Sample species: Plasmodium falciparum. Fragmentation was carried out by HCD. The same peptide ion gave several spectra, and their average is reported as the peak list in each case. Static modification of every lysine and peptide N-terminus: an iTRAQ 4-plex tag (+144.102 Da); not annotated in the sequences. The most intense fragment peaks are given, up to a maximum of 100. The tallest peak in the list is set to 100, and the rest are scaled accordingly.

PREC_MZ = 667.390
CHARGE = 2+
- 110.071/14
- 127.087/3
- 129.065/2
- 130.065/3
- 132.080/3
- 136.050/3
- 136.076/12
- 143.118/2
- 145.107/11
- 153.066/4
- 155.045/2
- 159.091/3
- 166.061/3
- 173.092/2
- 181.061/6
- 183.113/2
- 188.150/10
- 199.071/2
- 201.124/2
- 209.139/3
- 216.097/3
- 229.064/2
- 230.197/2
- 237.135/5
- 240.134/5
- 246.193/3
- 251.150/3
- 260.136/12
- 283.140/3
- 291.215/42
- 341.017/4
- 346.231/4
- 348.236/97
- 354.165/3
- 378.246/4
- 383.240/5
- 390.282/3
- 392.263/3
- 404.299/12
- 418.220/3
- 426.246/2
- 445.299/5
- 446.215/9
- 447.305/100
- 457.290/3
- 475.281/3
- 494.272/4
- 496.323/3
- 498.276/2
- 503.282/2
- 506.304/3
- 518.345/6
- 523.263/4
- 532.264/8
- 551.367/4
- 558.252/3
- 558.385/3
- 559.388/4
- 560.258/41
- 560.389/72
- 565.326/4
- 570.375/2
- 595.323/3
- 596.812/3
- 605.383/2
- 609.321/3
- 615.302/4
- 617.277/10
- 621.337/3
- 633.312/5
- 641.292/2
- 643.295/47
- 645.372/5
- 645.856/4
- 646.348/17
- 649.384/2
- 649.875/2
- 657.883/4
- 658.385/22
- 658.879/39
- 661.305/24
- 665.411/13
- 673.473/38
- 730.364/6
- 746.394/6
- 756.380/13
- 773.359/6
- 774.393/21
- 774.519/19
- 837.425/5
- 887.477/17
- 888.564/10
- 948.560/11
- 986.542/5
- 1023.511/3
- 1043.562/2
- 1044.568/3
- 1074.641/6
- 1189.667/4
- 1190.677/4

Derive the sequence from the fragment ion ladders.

Precursor record: m/z 667.390 | charge 2+ | neutral mass 1332.765 Da.

For the y series, read from the C-terminus and start from water plus a proton (19.018):
y1 291.215: +272.197 = K(+144.10)
y2 348.236: +57.021 = G
y3 447.305: +99.069 = V
y4 560.389: +113.084 = L/I
y5 673.473: +113.084 = L/I
y6 774.519: +101.046 = T
y7 888.564: +114.045 = N
y8 1074.641: +186.077 = W
End of the y ladder to MH+: 259.13 = D with the terminal +144.10

From the N-terminus, the b series, with one proton (1.007) as its origin:
b1 260.136: +259.129 = D with the terminal +144.10
b2 446.215: +186.079 = W
b3 560.258: +114.043 = N
b4 661.305: +101.047 = T
b5 774.393: +113.088 = L/I
b6 887.477: +113.084 = L/I
b7 986.542: +99.065 = V
b8 1043.562: +57.020 = G
Whole peptide (MH+, less water) minus the last b ion: 272.20 = K(+144.10)

Match: DWNTLIVGK, calculated mass 1332.765 Da. Telling L from I takes more than these masses.

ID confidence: 99%
Peak labels: 145.107 is whole tag; 159.091 is Imm-W; 216.097 is int NT; 260.136 is b1; 291.215 is y1; 348.236 is y2; 418.220 is a2; 446.215 is b2; 447.305 is y3; 532.264 is a3; 560.258 is b3; 560.389 is y4; 633.312 is a4; 643.295 is b4-H2O; 658.385 is prec-H2O 2+; 658.879 is prec-NH3 2+; 661.305 is b4; 673.473 is y5; 746.394 is a5; 756.380 is b5-H2O; 774.393 is b5; 774.519 is y6; 887.477 is b6; 888.564 is y7; 986.542 is b7; 1043.562 is b8; 1044.568 is b8 isotope; 1074.641 is y8